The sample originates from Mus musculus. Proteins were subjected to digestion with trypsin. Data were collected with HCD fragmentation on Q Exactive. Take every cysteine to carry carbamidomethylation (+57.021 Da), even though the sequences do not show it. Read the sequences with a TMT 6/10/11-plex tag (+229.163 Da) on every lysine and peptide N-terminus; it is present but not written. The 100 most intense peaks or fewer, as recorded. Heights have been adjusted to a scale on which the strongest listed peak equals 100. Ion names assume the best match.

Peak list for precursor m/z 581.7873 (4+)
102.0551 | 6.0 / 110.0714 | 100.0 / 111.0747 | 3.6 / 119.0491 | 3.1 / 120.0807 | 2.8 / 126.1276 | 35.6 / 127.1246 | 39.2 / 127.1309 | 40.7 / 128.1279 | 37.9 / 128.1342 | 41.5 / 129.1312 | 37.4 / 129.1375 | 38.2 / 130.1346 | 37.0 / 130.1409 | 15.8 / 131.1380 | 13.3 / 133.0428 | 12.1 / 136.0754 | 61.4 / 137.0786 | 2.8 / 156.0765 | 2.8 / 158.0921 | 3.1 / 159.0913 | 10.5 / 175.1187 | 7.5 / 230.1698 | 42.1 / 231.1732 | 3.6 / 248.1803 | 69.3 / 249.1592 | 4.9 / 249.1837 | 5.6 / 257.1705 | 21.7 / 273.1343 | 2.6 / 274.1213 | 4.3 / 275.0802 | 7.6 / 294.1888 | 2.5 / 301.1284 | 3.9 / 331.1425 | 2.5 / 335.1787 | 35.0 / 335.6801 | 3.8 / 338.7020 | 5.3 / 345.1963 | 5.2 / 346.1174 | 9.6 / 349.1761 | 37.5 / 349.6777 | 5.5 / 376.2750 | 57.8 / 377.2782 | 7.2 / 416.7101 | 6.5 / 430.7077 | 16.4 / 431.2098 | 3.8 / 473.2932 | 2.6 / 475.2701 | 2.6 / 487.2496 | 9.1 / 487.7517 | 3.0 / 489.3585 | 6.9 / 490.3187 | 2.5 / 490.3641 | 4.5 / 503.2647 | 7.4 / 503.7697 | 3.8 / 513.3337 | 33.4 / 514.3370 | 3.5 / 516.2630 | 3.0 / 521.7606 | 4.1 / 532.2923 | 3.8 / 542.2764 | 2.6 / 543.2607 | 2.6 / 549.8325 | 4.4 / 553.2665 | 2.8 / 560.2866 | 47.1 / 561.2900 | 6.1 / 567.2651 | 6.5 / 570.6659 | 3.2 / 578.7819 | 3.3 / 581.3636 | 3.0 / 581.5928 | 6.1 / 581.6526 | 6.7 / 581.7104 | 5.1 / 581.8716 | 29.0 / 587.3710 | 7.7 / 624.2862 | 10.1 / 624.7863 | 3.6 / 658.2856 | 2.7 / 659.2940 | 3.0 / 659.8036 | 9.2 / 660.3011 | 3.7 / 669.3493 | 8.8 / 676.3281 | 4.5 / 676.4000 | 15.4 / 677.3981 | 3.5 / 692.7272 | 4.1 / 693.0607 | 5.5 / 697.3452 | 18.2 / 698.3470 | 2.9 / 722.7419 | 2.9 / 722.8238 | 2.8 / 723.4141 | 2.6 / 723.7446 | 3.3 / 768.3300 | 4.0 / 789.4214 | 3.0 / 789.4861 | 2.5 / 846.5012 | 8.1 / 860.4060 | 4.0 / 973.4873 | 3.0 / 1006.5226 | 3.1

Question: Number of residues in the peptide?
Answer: A total of 16 residues.

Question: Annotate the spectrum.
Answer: 110.0714 = imm(H); 111.0747 = imm(H) M+1; 126.1276 = tag reporter; 127.1246 = tag reporter; 127.1309 = tag reporter; 128.1279 = tag reporter; 128.1342 = tag reporter; 129.1312 = tag reporter; 129.1375 = tag reporter; 130.1346 = tag reporter; 130.1409 = tag reporter; 131.1380 = tag reporter; 133.0428 = imm(C(cam)); 136.0754 = imm(Y); 137.0786 = imm(Y) M+1; 230.1698 = cleaved tag; 231.1732 = cleaved tag M+1; 257.1705 = y2++; 273.1343 = internal HY-CO; 274.1213 = internal LC; 275.0802 = internal CN; 301.1284 = internal HY; 331.1425 = internal CGL; 338.7020 = y3++; 345.1963 = b1; 346.1174 = internal CNA; 349.1761 = b5++; 349.6777 = b5++ M+1; 376.2750 = y1; 377.2782 = y1 M+1; 430.7077 = b6++; 431.2098 = b6++ M+1; 475.2701 = a3; 487.2496 = b7++; 487.7517 = b7++ M+1; 503.2647 = b3; 513.3337 = y2; 514.3370 = y2 M+1; 532.2923 = a4; 542.2764 = b4-H2O; 560.2866 = b4; 561.2900 = b4 M+1; 567.2651 = b8++; 624.2862 = b9++; 624.7863 = b9++ M+1; 659.8036 = b10++; 660.3011 = b10++ M+1; 669.3493 = a5; 676.3281 = y9++; 676.4000 = y3; 677.3981 = y3 M+1; 697.3452 = b5; 698.3470 = b5 M+1; 768.3300 = b12++; 789.4861 = y4; 846.5012 = y5; 860.4060 = b6; 973.4873 = b7; 1006.5226 = y6

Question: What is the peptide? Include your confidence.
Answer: DGTGHYLCNACGLYHK
Confidence: 99%

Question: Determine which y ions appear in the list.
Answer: y1, y2, y3, y4, y5, y6 and y9.

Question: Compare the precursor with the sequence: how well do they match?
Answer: The expected m/z is 581.7884, making the error -1.8 ppm.